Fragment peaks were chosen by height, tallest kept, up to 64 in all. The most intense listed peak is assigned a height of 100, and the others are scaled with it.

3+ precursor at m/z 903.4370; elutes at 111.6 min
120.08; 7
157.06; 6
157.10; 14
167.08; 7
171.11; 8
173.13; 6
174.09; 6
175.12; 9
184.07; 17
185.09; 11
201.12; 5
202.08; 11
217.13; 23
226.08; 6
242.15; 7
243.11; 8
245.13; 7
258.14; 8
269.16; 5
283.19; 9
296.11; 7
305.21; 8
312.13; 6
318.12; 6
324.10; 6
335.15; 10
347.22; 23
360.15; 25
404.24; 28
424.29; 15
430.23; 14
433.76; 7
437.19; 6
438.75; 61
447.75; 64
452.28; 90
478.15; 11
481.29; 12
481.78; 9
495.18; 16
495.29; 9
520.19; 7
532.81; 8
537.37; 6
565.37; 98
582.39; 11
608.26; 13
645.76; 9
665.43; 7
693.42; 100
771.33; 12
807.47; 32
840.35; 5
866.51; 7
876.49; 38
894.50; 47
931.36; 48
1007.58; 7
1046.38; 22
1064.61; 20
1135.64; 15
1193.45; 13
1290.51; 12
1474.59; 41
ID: [TMTpro]-FLQNSLGAVPSPFDC[Carbamidomethyl]YLC[Carbamidomethyl]C[Carbamidomethyl]R
Match confidence: high
Competing matches: nothing close
Formula: C113[13C]7H183N29[15N]2O34S3 | Monoisotopic mass: 2707.2881 Da | Precursor error: +0.4 ppm | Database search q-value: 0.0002 | Source protein: Cystathionine gamma-lyase (Cth, P18757) | Residues: 237-256 | Order not fixed by the main ion series: P10-S11
Fragment ions:
120.08; 7 <F immonium>
157.06; 6 <?>
157.10; 14 <int(PS-CO)>
167.08; 7 <int(PS-H2O)>
171.11; 8 <int(LG)>
173.13; 6 <int(SL-CO)>
174.09; 6 <int(NS-CO)>
175.12; 9 <y1+>
184.07; 17 <int(NS-H2O)>
185.09; 11 <int(PS)>
201.12; 5 <int(SL)>
202.08; 11 <int(NS)>
217.13; 23 <int(PF-CO)>
226.08; 6 <?>
242.15; 7 <int(LQ)>
243.11; 8 <int(QN)>
245.13; 7 <int(PF)>
258.14; 8 <int(SLG)>
269.16; 5 <?>
283.19; 9 <?>
296.11; 7 <int(C[Carbamidomethyl]Y-CO)>
305.21; 8 <tag ion>
312.13; 6 <?>
318.12; 6 <y2-NH3+>
324.10; 6 <int(C[Carbamidomethyl]Y)>
335.15; 10 <y2+>
347.22; 23 <?>
360.15; 25 <int(PFD)>
404.24; 28 <?>
424.29; 15 <a1+>
430.23; 14 <?>
433.76; 7 <?>
437.19; 6 <int(C[Carbamidomethyl]YL)>
438.75; 61 <?>
447.75; 64 <?>
452.28; 90 <b1+>
478.15; 11 <y3-NH3+>
481.29; 12 <?>
481.78; 9 <?>
495.18; 16 <y3+>
495.29; 9 <?>
520.19; 7 <int(PFDC[Carbamidomethyl])>
532.81; 8 <?>
537.37; 6 <a2+>
565.37; 98 <b2+>
582.39; 11 <?>
608.26; 13 <y4+>
645.76; 9 <y9++>
665.43; 7 <a3+>
693.42; 100 <b3+>
771.33; 12 <y5+>
807.47; 32 <b4+>
840.35; 5 <?>
866.51; 7 <a5+>
876.49; 38 <b5-H2O+>
894.50; 47 <b5+>
931.36; 48 <y6+>
1007.58; 7 <b6+>
1046.38; 22 <y7+>
1064.61; 20 <b7+>
1135.64; 15 <b8+>
1193.45; 13 <y8+>
1290.51; 12 <y9+>
1474.59; 41 <y11+>

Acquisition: The sample was taken from Rattus norvegicus. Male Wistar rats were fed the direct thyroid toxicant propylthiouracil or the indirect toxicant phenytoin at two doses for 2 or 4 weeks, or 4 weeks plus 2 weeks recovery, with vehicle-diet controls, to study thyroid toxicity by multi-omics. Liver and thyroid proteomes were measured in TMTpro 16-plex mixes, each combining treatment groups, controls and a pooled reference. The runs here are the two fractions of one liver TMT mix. Sample conditions: strain: Wistar (RjHan:WI), male; material: liver; fraction: 1. Digestion enzyme: trypsin. Fragmentation was carried out by HCD, with Q Exactive HF as the instrument.